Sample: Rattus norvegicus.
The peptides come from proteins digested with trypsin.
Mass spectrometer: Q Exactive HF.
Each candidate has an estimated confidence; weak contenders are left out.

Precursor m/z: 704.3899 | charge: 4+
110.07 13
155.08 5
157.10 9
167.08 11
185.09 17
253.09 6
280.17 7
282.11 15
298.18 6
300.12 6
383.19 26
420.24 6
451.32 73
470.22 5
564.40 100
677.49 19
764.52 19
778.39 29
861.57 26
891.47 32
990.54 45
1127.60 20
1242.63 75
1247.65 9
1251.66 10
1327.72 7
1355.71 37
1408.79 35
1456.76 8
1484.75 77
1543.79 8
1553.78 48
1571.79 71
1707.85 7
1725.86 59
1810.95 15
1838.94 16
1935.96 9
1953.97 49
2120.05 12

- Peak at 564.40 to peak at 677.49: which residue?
  The distance between the peaks is 113.09, which fits the residue mass of leucine or isoleucine (L/I), 113.08.

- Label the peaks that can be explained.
  y1 +K[TMTpro] (451.32); y2 +I (564.40); y3 +I (677.49); y4 +S (764.52); y5 +P (861.57); b1 +[TMTpro]-D (420.24); b4 +TQE (778.39); b5 +I (891.47); b6 +V (990.54); b7 +H (1127.60); b8 +D (1242.63); b9 +L (1355.71); b10 +E (1484.75); b11 +S (1571.79); b13 +PG (1725.86); b14 +I (1838.94); b15 +D (1953.97); b11-18 (1553.78); b13-18 (1707.85); b15-18 (1935.96); b17-18 (2120.05); a9 (1327.72); a10 (1456.76); a11 (1543.79); a14 (1810.95); internal-PG (155.08); internal-SP-28 (157.10); internal-SP-18 (167.08); internal-SP (185.09); internal-HD (253.09); internal-PSI-18 (280.17); internal-DPS-18 (282.11); internal-PSI (298.18); internal-DPS (300.12); internal-PGID (383.19); imm H (110.07)

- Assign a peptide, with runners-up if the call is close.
  [TMTpro]-DTQEIVHDLESPGIDPSIIK[TMTpro], 99%

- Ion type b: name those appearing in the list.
  b1, b4, b5, b6, b7, b8, b9, b10, b11, b13, b14 and b15.